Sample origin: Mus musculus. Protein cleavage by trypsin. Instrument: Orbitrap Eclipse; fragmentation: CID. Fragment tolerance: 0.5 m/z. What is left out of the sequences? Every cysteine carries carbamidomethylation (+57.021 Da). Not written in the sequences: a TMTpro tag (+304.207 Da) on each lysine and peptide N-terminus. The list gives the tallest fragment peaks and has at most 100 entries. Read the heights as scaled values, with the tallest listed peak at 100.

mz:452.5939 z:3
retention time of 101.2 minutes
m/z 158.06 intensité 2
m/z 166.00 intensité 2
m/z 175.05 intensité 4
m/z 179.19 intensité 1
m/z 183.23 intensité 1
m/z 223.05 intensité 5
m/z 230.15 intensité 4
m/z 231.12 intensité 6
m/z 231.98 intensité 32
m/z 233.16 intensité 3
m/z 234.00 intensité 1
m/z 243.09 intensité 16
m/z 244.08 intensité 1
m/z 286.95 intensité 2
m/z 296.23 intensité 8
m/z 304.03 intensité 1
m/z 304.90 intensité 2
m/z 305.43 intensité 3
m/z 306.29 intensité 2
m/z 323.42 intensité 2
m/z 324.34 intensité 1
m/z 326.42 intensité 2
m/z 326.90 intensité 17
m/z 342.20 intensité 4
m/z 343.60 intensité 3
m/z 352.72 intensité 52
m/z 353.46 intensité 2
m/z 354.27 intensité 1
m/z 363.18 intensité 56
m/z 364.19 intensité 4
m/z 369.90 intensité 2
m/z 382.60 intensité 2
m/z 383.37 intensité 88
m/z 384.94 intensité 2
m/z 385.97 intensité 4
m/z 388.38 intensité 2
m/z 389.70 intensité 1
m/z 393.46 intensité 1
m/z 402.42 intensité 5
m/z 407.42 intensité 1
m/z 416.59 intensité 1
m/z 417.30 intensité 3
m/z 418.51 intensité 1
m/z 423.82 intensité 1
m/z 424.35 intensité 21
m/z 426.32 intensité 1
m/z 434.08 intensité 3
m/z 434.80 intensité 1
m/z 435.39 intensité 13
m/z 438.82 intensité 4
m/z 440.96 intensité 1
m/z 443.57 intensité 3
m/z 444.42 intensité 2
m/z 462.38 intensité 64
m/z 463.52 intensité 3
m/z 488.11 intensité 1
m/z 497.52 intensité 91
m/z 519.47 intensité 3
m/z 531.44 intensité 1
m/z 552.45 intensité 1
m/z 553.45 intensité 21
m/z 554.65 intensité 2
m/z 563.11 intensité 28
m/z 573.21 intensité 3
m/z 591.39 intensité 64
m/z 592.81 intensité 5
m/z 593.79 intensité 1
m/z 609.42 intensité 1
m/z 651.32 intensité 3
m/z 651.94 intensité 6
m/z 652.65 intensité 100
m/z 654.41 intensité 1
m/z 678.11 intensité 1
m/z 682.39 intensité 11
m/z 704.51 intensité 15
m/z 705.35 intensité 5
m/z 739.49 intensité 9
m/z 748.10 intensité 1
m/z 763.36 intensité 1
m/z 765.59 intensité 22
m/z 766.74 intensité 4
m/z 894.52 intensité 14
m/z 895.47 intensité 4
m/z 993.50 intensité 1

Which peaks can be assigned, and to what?
363.18: y3; 462.38: y4; 231.98: y4++; 296.23: y5++; 704.51: y6; 352.72: y6++; 402.42: y7++; 553.45: b2; 652.65: b3; 326.90: b3++; 765.59: b4; 383.37: b4++; 894.52: b5; 497.52: b6++; 563.11: b7++; 591.39: y5 or b8++; 364.19: y3 iso1; 463.52: y4 iso1; 705.35: y6 iso1; 766.74: b4 iso1; 895.47: b5 iso1

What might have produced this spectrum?
TFVLEVMGR (99%)

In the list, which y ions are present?
y3, y4, y5, y6 and y7.

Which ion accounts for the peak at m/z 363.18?
Ion: y3. m/z: 363.18. Corresponds to the last 3 residues (MGR), charge 1+.

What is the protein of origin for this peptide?
ATP-dependent 6-phosphofructokinase, liver type (Pfkl, P12382), residues 202 to 210 (other genes whose proteins hold it: 2).